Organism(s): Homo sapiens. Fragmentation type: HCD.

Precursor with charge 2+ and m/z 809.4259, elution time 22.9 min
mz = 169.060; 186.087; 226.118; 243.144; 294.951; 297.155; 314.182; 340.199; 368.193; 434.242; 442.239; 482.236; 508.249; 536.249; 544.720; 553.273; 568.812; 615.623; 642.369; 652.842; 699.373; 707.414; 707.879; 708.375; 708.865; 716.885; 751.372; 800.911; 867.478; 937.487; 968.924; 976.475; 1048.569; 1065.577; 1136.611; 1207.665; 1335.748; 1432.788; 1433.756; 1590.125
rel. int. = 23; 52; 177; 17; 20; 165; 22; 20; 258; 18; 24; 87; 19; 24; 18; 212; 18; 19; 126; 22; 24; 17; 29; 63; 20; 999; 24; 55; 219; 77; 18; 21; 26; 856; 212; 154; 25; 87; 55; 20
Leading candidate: GQPQAAPTPGAPQNRK [strong]
Calculated mass: 1616.8383 Da | Matched intensity: 87% | Bonds covered: 6 of 15 | Neutral mass: 1616.837 Da | Residues the ladder does not order: G1-Q2, P3-Q4, P7-T8, P9-A11, P12-K16
Fragment assignments:
  642.369 y5
  867.478 y8
  434.242 y8²⁺
  1065.577 y10
  1136.611 y11
  568.812 y11²⁺
  1207.665 y12
  716.885 y14²⁺
  186.087 b2
  482.236 b5
  553.273 b6
  751.372 b8
  976.475 b11
  707.879 y14-H2O²⁺
  708.375 y14-NH3²⁺
  169.060 b2-NH3
  536.249 b6-NH3
  800.911 prec-NH3²⁺
  226.118 int. QP
  297.155 int. PQA
  368.193 int. PQAA